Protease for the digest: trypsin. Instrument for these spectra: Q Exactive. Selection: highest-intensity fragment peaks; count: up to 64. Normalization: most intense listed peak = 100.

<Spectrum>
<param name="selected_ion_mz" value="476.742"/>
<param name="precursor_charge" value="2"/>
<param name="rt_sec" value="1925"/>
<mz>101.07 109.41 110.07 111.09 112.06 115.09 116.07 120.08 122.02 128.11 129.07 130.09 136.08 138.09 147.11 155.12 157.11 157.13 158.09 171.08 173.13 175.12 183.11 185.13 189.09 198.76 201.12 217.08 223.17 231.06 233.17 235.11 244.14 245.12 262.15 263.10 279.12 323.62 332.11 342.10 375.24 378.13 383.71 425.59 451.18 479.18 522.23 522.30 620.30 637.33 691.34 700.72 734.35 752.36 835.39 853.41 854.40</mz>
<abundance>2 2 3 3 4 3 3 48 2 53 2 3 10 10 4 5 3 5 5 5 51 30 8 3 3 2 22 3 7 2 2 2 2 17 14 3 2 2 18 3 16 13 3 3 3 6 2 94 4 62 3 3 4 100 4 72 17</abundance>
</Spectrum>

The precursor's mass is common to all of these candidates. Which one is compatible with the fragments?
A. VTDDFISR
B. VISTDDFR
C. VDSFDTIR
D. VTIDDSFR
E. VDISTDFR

Candidate A. b and y ions matched: 9 for A, 2 for B, 2 for C, 4 for D and 2 for E.

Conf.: 99%
Fragment ions:
120.08 immonium F
157.11 y1-H2O
158.09 y1-NH3
173.13 a2
175.12 y1
183.11 b2-H2O
189.09 int(TD-CO)
201.12 b2
217.08 int(TD)
231.06 int(DD)
235.11 int(DF-CO)
244.14 y2-H2O
245.12 y2-NH3
262.15 y2
263.10 int(DF)
332.11 int(TDD)
375.24 y3
378.13 int(DDF)
479.18 int(TDDF)
522.30 y4
620.30 y5-NH3
637.33 y5
691.34 b6
734.35 y6-H2O
752.36 y6
835.39 y7-H2O
853.41 y7